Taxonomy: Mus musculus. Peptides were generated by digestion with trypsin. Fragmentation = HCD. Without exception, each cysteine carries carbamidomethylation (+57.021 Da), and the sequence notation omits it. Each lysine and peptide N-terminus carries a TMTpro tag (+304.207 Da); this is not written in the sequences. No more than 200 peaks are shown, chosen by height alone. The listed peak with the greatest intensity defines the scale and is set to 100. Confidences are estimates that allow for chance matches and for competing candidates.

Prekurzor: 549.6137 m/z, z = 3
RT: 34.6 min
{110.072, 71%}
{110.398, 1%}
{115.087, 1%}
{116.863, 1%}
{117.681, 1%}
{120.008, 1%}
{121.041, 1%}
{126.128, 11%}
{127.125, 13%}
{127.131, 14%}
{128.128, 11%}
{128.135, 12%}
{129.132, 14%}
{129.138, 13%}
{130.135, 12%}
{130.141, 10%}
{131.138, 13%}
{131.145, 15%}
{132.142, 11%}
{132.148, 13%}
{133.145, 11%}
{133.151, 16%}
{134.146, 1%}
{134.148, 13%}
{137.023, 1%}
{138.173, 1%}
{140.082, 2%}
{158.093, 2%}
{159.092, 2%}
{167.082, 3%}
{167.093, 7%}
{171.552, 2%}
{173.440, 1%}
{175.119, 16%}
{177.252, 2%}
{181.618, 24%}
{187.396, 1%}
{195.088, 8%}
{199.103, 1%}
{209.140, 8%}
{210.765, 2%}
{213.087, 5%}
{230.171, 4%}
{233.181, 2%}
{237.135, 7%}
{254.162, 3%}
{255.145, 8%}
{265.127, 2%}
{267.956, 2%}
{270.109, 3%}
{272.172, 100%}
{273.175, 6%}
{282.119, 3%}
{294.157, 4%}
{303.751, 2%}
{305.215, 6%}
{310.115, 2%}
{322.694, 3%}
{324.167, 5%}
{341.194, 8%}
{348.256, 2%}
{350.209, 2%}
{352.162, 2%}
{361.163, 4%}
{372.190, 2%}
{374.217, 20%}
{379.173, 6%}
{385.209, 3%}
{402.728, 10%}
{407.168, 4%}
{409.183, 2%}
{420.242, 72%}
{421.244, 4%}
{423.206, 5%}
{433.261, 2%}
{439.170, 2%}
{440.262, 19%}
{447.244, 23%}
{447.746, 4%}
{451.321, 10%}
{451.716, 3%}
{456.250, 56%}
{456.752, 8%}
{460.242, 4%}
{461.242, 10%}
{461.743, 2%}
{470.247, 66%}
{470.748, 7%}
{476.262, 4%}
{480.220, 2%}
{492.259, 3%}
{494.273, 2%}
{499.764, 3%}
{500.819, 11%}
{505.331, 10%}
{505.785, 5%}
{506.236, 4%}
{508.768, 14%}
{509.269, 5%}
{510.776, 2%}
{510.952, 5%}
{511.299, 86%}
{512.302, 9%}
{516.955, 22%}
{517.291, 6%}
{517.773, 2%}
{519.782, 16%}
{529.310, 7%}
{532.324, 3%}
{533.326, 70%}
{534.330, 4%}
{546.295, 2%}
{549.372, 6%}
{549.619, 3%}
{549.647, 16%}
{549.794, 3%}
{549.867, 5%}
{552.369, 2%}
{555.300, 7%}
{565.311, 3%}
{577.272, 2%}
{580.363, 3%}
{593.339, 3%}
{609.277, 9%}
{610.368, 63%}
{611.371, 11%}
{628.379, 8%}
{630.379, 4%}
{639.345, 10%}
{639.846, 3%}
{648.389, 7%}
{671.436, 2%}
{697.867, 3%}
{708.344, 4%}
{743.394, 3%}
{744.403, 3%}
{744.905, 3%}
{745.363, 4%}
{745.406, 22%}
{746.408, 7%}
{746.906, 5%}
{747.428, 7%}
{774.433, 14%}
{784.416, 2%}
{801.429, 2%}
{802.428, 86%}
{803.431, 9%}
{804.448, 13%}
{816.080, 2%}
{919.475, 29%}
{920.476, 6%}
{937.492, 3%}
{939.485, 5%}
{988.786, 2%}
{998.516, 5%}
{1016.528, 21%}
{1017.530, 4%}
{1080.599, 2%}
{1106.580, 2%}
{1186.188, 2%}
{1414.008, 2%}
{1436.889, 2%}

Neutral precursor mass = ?
The calculation (m/z − 1.00728) × 3 returns 1645.819 Da.

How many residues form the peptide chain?
Length: 12 residues.

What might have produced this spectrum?
1) DLPDGHVAVS(+79.97)PR: confident

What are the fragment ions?
175.119 y1 +R; 272.172 y2 +P; 439.170 y3 +S(+79.97); 609.277 y5 +AV; 708.344 y6 +V; 423.206 y7^2+ +H; 451.716 y8^2+ +G; 420.242 b1 +D; 533.326 b2 +L; 630.379 b3 +P; 745.406 b4 +D; 802.428 b5 +G; 939.485 b6 +H; 470.247 b6^2+; 519.782 b7^2+ +V; 555.300 b8^2+ +A; 158.093 y1-17; 254.162 y2-18; 255.145 y2-17; 341.194 y3-98; 440.262 y4-98; 511.299 y5-98; 610.368 y6-98; 747.428 y7-98; 374.217 y7-98^2+; 804.448 y8-98; 402.728 y8-98^2+; 919.475 y9-98; 460.242 y9-98^2+; 1016.528 y10-98; 508.768 y10-98^2+; 565.311 y11-98^2+; 784.416 b5-18; 461.242 b6-18^2+; 510.776 b7-18^2+; 546.295 b8-18^2+; 639.345 b10-98^2+; 505.331 a2; 774.433 a5; 516.955 precursor-98^3+; 167.093 int. GH-28; 195.088 int. GH; 209.140 int. HV-28; 213.087 int. PD; 237.135 int. HV; 270.109 int. PDG; 294.157 int. GHV; 310.115 int. DGH; 407.168 int. PDGH; 409.183 int. DGHV; 506.236 int. PDGHV; 577.272 int. PDGHVA; 110.072 imm. H; 305.215 intact tag; 126.128 reporter ion; 127.125 reporter ion; 127.131 reporter ion; 128.128 reporter ion; 128.135 reporter ion; 129.132 reporter ion; 129.138 reporter ion; 130.135 reporter ion; 130.141 reporter ion; 131.138 reporter ion; 131.145 reporter ion; 132.142 reporter ion; 132.148 reporter ion; 133.145 reporter ion; 133.151 reporter ion; 134.146 reporter ion; 134.148 reporter ion; 273.175 y2 isotope; 421.244 b1 isotope; 461.743 b6-18^2+ isotope; 470.748 b6^2+ isotope; 509.269 y10-98^2+ isotope; 512.302 y5-98 isotope; 517.291 precursor-98^3+ isotope; 534.330 b2 isotope; 611.371 y6-98 isotope; 639.846 b10-98^2+ isotope; 746.408 b4 isotope; 803.431 b5 isotope; 920.476 y9-98 isotope; 1017.530 y10-98 isotope

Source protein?
Isoform 10 of Calmodulin-regulated spectrin-associated protein 3 (Camsap3, Q80VC9-10), residues 326 to 337.

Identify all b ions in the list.
b1, b2, b3, b4, b5, b6, b7 and b8.